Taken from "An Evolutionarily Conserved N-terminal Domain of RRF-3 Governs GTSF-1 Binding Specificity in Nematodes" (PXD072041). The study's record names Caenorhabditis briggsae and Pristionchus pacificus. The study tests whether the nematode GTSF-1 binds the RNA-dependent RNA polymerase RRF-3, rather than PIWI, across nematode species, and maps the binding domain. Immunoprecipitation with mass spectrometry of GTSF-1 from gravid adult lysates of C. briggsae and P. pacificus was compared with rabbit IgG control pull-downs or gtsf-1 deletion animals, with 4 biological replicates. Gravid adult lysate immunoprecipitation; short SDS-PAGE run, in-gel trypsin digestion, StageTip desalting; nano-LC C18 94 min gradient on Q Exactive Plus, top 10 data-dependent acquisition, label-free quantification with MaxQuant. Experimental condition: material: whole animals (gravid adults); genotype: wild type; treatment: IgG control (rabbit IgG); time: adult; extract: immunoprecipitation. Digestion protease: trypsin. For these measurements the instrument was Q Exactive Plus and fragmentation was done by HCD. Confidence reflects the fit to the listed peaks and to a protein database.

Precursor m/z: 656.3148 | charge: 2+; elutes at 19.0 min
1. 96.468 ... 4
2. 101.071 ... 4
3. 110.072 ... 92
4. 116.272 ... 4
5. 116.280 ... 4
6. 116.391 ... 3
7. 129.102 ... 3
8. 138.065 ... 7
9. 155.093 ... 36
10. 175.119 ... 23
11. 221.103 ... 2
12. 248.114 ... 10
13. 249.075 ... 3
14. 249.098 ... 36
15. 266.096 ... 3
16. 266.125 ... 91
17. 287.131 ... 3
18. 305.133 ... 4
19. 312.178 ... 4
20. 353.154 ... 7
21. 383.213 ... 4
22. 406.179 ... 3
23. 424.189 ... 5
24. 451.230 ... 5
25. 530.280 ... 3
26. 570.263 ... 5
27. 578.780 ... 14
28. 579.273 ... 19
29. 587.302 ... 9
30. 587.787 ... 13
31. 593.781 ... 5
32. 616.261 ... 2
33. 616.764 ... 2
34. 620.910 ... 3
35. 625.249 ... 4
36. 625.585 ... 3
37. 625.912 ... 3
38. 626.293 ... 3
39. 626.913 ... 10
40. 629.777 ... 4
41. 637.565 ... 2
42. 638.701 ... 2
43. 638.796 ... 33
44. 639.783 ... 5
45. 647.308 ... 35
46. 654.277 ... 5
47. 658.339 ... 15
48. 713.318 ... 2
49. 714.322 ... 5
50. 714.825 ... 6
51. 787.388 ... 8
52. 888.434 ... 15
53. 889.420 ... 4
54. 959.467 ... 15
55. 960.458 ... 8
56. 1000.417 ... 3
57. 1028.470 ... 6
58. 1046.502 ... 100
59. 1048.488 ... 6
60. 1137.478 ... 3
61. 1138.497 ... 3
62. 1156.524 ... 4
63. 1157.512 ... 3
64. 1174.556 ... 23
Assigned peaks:
101.071  imm(Q)
110.072  imm(H)
175.119  y1
248.114  b2-H2O
249.098  b2-NH3
266.125  b2
312.178  y2
353.154  b3
383.213  y3
406.179  b4-H2O
424.189  b4
530.280  y4
578.780  y11-H2O²⁺
579.273  y11-NH3²⁺
587.302  y5
587.787  y11²⁺
647.308  prec-H2O²⁺
654.277  b6
658.339  y6
787.388  y7
888.434  y8
959.467  y9
1046.502  y10
1157.512  y11-NH3
1174.556  y11
Proposed peptide: HQSATEAGFAHR, probability 99%
Modified residues: none
Elemental formula: C55H82N20O18
Calculated monoisotopic mass: 1310.6116 Da
Bonds covered: 11 of 11
Protein's organism: Pristionchus pacificus